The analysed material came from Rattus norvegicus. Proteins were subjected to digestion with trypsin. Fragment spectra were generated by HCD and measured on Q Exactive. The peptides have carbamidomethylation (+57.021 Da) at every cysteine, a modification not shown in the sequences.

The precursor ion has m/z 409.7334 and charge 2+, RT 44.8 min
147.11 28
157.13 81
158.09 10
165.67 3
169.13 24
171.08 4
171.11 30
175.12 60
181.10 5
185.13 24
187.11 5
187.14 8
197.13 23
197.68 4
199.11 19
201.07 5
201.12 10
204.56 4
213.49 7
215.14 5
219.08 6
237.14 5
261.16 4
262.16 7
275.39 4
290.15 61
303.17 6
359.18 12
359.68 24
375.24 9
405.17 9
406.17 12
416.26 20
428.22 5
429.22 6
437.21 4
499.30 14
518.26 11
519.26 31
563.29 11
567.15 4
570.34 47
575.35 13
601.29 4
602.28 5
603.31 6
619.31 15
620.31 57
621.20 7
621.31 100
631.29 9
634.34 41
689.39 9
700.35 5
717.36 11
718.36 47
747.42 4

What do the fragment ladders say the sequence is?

With a charge of 2+, the precursor at m/z 409.7334 amounts to 817.452 Da as a neutral molecule.

For the y series, read from the C-terminus and start from water plus a proton (19.018):
y1 175.12: +156.10 = R
y2 303.17: +128.05 = Q
y3 416.26: +113.09 = L/I
y4 563.29: +147.03 = M(+15.99)
y5 634.34: +71.05 = A
y6 747.42: +113.08 = L/I
Taking the last y ion from MH+ leaves 71.04 = A

The peptide ALAM[Oxidation]LQR is the match, with a theoretical mass of 817.448 Da. These steps cannot tell L from I.

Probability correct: 99%
Annotation: a_2 (157.13), y_1-NH3 (158.09), y_1 (175.12), b_2 (185.13), y_2 (303.17), y_3 (416.26), y_4-CH4SO (499.30), y_4 (563.29), y_5-CH4SO (570.34), y_5 (634.34), y_6 (747.42)